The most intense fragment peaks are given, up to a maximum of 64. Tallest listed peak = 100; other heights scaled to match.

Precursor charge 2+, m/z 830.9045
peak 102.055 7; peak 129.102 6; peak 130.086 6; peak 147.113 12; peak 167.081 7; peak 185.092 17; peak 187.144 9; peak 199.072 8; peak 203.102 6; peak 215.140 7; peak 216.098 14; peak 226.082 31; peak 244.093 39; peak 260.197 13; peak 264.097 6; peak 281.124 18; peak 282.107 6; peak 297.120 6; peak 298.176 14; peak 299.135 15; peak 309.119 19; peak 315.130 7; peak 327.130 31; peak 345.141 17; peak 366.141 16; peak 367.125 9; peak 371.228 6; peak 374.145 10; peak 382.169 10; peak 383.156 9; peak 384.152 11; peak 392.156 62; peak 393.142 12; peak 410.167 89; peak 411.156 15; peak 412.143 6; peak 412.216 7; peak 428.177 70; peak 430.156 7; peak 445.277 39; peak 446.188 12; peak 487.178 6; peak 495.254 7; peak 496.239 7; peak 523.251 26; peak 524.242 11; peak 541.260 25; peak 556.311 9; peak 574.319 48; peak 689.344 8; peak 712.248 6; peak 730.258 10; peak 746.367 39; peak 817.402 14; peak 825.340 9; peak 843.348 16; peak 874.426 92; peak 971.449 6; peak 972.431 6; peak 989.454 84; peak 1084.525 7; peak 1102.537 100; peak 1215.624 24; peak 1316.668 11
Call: ENTTIIDGAGDEGQIK (high, 99%)
Modified residues: none
Chemical formula: C68H113N19O29
Calculated mass: 1659.7952 Da
Explained intensity: 65%
Backbone bonds with an ion: 13 of 15
Neutral mass: 1659.794 Da
Matched peaks: y11 1102.537, y9 874.426, y10 989.454, b4-H2O 428.177, y5 574.319, y4 445.277, b2 244.093, y7 746.367, b3-H2O 327.130, b2-H2O 226.082, b5-H2O 541.260, y12 1215.624, int. TT-H2O 185.092, b3 345.141, y8 817.402, a2 216.098, y2 260.197, b4 446.188, y1 147.113, y13 1316.668, int. TI-CO 187.144, y5-H2O 556.311, y6 689.344, int. EGQ 315.130, int. DEGQ 430.156, int. TI 215.140, y11-H2O 1084.525, a1 102.055, int. EGQ-H2O 297.120, y10-NH3 972.431, int. TT 203.102, y1-NH3 130.086, y3-NH3 371.228, y10-H2O 971.449, y1-H2O 129.102

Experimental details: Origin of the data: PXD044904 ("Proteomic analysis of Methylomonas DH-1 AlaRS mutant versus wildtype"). Origin (species): Methylomonas sp. Cell lysate proteins (100 µg) in TEAB reduced with DTT, alkylated with IAA, trypsin-digested, desalted on Oasis HLB; nanoLC on PepMap C18 50 cm, 130 min gradient; Q Exactive Plus positive mode, data-dependent top 12. Experimental condition: strain: DH-1; material: cells; medium: nitrate mineral salts medium with 20% methane. The protease used was trypsin. Spectra were acquired by HCD fragmentation; the instrument was Q Exactive Plus.